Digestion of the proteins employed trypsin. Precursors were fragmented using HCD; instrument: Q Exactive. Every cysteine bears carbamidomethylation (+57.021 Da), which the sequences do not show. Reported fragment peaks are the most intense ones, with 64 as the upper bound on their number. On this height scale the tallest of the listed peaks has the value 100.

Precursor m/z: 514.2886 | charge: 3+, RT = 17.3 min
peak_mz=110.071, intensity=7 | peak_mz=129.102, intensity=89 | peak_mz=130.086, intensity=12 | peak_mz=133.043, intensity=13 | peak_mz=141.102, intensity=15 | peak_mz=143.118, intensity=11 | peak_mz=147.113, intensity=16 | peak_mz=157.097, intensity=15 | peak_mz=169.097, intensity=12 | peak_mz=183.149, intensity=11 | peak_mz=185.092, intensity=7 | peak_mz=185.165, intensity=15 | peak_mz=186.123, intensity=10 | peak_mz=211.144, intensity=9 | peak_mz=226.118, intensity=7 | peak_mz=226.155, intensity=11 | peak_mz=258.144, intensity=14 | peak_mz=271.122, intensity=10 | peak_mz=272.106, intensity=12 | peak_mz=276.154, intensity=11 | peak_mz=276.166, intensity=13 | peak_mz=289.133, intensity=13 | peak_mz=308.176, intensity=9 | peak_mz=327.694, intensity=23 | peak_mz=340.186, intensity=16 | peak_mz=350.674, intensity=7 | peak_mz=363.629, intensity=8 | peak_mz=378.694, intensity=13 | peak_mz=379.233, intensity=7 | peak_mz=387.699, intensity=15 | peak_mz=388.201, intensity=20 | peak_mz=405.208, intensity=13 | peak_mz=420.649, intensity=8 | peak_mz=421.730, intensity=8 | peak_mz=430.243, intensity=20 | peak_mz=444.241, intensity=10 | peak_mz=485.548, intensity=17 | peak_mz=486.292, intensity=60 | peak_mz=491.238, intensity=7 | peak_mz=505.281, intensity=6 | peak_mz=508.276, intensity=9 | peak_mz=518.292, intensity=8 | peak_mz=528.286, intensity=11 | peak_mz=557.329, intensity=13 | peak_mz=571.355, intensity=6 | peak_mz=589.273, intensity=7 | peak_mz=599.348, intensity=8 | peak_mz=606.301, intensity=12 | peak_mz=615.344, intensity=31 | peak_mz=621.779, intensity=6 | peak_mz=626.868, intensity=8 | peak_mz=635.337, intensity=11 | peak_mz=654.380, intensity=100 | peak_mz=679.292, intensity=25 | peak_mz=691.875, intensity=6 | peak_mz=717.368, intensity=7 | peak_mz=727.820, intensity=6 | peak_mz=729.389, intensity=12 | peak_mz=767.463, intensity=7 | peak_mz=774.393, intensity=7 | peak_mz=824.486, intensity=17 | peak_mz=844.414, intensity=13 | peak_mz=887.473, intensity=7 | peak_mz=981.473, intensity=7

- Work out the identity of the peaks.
  147.113 y1 | 276.154 y2 | 486.292 y4 | 557.329 y5 | 654.380 y6 | 327.694 y6²⁺ | 767.463 y7 | 824.486 y8 | 626.868 y12²⁺ | 289.133 b2 | 388.201 b3 | 589.273 b5 | 717.368 b6 | 774.393 b7 | 387.699 b7²⁺ | 887.473 b8 | 444.241 b8²⁺ | 528.286 b10²⁺ | 129.102 y1-H2O | 130.086 y1-NH3 | 258.144 y2-H2O | 271.122 b2-H2O | 272.106 b2-NH3 | 350.674 b6-NH3²⁺ | 378.694 b7-H2O²⁺ | 133.043 a1 | 141.102 internal PA-CO | 169.097 internal PA | 183.149 internal LP-CO | 186.123 internal KG | 211.144 internal LP | 340.186 internal PIE | 379.233 internal LPAP | 508.276 internal PAPIE

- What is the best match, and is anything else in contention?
  CKVSNKGLPAPIEK
Estimated confidence: firm, 99%
Likely also present: SPDCTHDNPLETR (3+), giving 185.092 b2 | 276.166 y2 | 405.208 y3 | 518.292 y4 | 615.344 y5 | 729.389 y6 | 844.414 y7 | 981.473 y8